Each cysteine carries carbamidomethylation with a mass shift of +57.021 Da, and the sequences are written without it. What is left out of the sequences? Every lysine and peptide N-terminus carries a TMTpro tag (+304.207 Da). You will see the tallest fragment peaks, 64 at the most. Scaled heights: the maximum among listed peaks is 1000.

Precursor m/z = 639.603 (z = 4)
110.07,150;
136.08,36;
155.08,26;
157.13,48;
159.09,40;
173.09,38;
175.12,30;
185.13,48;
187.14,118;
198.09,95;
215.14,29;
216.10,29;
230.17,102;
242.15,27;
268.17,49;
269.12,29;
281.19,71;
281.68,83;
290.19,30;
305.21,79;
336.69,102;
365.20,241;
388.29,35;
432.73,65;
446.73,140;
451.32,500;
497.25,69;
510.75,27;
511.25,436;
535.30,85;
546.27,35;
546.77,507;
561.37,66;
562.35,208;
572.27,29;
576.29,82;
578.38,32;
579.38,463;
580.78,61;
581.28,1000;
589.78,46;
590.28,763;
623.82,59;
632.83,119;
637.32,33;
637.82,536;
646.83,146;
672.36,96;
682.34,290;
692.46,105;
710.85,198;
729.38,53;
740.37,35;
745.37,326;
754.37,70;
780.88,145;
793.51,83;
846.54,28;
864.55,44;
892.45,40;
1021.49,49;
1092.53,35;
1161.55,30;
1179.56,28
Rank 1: TEHGYEASIAGSAIATLQK (99%)
Mods: only the fixed ones; Elemental formula: C100[13C]14H185N25[15N]4O36; Intensity explained: 88%; Cleavages seen: 16 of 18; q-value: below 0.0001; From protein: Titin (TTN, Q8WZ42); Location: 826-844; Taxon: Homo sapiens; Observed mass: 2554.383 Da
What each peak is:
110.07,150 [imm. H];
136.08,36 [imm. Y];
155.08,26 [int AT-H2O];
157.13,48 [int IA-CO];
159.09,40 [?];
173.09,38 [int AT];
175.12,30 [?];
185.13,48 [int IA];
187.14,118 [int TL-CO];
198.09,95 [int AGS-H2O];
215.14,29 [int TL];
216.10,29 [int AGS];
230.17,102 [?];
242.15,27 [int LQ];
268.17,49 [?];
269.12,29 [?];
281.19,71 [?];
281.68,83 [y2-NH3²⁺];
290.19,30 [y2²⁺];
305.21,79 [cleaved tag];
336.69,102 [b3²⁺];
365.20,241 [b4²⁺];
388.29,35 [?];
432.73,65 [?];
446.73,140 [b5²⁺];
451.32,500 [y1];
497.25,69 [?];
510.75,27 [?];
511.25,436 [b6²⁺];
535.30,85 [b2];
546.27,35 [?];
546.77,507 [b7²⁺];
561.37,66 [y2-H2O];
562.35,208 [y2-NH3];
572.27,29 [?];
576.29,82 [?];
578.38,32 [?];
579.38,463 [y2];
580.78,61 [?];
581.28,1000 [b8-H2O²⁺];
589.78,46 [?];
590.28,763 [b8²⁺];
623.82,59 [?];
632.83,119 [?];
637.32,33 [?];
637.82,536 [b9-H2O²⁺];
646.83,146 [b9²⁺];
672.36,96 [b3];
682.34,290 [b10²⁺];
692.46,105 [y3];
710.85,198 [b11²⁺];
729.38,53 [b4];
740.37,35 [?];
745.37,326 [b12-H2O²⁺];
754.37,70 [b12²⁺];
780.88,145 [b13-H2O²⁺];
793.51,83 [y4];
846.54,28 [y5-H2O];
864.55,44 [y5];
892.45,40 [b5];
1021.49,49 [b6];
1092.53,35 [b7];
1161.55,30 [b8-H2O];
1179.56,28 [b8]

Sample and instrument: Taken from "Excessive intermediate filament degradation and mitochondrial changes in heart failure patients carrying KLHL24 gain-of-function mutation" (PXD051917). The specimen is from Homo sapiens. Protease: trypsin. The instrument was Orbitrap Exploris 480, and the fragmentation method was HCD.